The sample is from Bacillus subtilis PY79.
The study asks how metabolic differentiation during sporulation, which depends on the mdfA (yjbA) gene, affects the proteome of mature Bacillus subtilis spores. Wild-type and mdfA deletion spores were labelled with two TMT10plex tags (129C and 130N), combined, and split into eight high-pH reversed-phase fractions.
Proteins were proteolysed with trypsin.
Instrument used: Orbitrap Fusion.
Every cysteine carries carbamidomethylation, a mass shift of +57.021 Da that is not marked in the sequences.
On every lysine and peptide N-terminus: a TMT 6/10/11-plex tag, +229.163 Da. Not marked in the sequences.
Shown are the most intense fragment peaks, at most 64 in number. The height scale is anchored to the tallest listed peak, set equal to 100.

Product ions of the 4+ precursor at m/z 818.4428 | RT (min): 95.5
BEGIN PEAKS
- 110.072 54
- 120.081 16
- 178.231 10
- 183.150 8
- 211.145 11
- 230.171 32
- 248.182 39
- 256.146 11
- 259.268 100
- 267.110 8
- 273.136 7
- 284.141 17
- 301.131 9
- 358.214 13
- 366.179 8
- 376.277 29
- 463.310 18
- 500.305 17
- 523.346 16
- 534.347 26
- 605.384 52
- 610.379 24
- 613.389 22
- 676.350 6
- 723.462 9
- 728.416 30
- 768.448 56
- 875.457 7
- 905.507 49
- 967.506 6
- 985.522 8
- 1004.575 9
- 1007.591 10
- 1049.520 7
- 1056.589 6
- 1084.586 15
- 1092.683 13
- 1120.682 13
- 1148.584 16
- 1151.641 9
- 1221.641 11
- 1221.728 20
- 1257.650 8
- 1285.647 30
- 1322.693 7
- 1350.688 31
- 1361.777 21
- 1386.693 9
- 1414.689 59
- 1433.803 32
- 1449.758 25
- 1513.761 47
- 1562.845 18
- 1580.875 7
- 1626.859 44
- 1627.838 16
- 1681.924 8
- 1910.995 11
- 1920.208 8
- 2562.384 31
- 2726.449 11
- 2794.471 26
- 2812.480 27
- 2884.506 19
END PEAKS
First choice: GNVIN[+0.9840]M[+15.9949]SSVHEVIPWPLFVHYAASK, very strong, 99%
PTMs: deamidation on N5 and oxidation on M6
Elemental formula: C146[13C]8H234N34[15N]2O40S
Error: +3.3 ppm
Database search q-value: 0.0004
Protein's organism: Bacillus subtilis
Peaks accounted for:
- 376.28: y1 +K
- 463.31: y2 +S
- 534.35: y3 +A
- 605.38: y4 +A
- 768.45: y5 +Y
- 905.51: y6 +H
- 1004.58: y7 +V
- 1151.64: y8 +F
- 1361.78: y10 +PL
- 500.31: b3 +GNV
- 613.39: b4 +I
- 728.42: b5 +N[+0.9840]
- 875.46: b6 +M[+15.9949]
- 1049.52: b8 +SS
- 1148.58: b9 +V
- 1285.65: b10 +H
- 1414.69: b11 +E
- 1513.76: b12 +V
- 985.52: b8-CH4SO
- 1084.59: b9-CH4SO
- 1221.64: b10-CH4SO
- 1350.69: b11-CH4SO
- 1449.76: b12-CH4SO
- 1562.85: b13-CH4SO
- 1257.65: a10
- 1386.69: a11
- 183.15: int(IP-CO)
- 211.15: int(IP)
- 256.15: int(PW-CO)
- 267.11: int(HE)
- 273.14: int(HY-CO)
- 284.14: int(PW)
- 301.13: int(HY)
- 358.21: int(PLF)
- 366.18: int(VHE)
- 110.07: H immonium
- 120.08: F immonium
- 230.17: whole tag